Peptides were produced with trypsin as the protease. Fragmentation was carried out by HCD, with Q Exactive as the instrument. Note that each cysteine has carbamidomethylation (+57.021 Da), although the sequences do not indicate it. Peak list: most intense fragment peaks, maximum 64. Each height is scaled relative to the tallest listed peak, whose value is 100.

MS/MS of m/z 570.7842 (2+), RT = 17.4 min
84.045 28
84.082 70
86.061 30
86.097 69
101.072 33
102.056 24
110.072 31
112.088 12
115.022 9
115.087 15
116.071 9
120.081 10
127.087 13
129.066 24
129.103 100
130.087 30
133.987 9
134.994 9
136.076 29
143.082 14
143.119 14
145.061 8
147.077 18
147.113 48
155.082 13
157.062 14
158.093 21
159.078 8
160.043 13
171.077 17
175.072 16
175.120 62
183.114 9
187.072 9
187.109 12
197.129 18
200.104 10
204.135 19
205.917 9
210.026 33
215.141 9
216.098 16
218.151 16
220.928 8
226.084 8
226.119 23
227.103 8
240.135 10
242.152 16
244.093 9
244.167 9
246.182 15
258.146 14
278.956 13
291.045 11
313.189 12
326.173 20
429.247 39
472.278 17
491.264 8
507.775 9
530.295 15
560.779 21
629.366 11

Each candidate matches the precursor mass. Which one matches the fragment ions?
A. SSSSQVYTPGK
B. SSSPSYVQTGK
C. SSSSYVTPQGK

Option C, SSSSYVTPQGK.

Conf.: 99%
Ion assignments: 84.05 imm Q-17, 84.08 imm K-17, 101.07 imm Q, 129.10 y1-18, 130.09 y1-17, 136.08 imm Y, 147.08 a2, 147.11 y1, 157.06 b2-18, 175.07 b2, 187.11 y2-17, 204.14 y2, 244.09 b3-18, 429.25 y4, 530.30 y5, 629.37 y6